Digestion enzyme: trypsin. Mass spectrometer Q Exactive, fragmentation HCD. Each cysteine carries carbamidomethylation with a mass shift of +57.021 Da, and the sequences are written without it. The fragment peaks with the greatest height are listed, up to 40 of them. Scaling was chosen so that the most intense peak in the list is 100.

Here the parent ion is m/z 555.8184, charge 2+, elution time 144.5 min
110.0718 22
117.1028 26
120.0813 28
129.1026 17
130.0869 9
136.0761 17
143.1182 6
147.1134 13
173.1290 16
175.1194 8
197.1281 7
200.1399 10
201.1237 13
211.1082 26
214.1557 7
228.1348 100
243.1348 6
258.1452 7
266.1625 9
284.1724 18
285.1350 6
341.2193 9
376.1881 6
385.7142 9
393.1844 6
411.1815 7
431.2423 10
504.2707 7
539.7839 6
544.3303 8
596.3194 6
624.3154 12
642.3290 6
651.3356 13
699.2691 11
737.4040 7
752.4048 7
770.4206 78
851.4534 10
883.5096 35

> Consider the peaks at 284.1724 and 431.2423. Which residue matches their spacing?
A residue mass of 147.0684, that of phenylalanine (F), matches the observed gap of 147.0699.

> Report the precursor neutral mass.
1109.622 Da. Working: subtract the proton mass 1.00728 from the m/z, then multiply by 2.

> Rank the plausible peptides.
VQLPELFHK
Estimated confidence: 99%

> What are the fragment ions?
b2: 228.13
y6: 770.42
y7: 883.51
imm. F: 120.08
b2-NH3: 211.11
imm. H: 110.07
y2: 284.17
y1-H2O: 129.10
y1: 147.11
internal PELFH: 624.32
a2: 200.14
y3: 431.24
b3: 341.22
y1-NH3: 130.09
y2-H2O: 266.16
y6++: 385.71
y4: 544.33
y6-H2O: 752.40
internal FH: 285.14
internal EL: 243.13